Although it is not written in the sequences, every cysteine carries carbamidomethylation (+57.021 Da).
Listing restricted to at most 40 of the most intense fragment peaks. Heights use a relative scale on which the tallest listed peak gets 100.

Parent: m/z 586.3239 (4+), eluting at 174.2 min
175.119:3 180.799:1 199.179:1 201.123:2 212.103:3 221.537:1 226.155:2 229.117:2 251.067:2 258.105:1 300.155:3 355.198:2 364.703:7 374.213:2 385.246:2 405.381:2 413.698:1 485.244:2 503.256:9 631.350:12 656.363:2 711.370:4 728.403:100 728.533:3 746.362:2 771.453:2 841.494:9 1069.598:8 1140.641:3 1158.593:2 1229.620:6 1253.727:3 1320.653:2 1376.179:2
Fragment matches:
175.119 y1
201.123 DI-CO internal
212.103 b3-H2O
226.155 PK internal
229.117 DI internal
258.105 EQ internal
300.155 LAD internal
355.198 PKE internal
364.703 y6++
374.213 y3
485.244 y4-H2O
503.256 y4
631.350 y5
711.370 y6-NH3
728.403 y6
841.494 y7
1069.598 y9
1140.641 y10
1253.727 y11
Suggested sequence: ASASSTNLKDILADLIPKEQAR at M+1, 0.90
Chemical formula: C100H173N29O35 | Calculated monoisotopic mass: 2340.2649 Da | Explained intensity: 84% | From protein: Citrate synthase, mitochondrial (CS, O75390) | Observed mass: 2341.266 Da (M+1 peak)

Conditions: The sample under study is from Homo sapiens. Fragmented by HCD.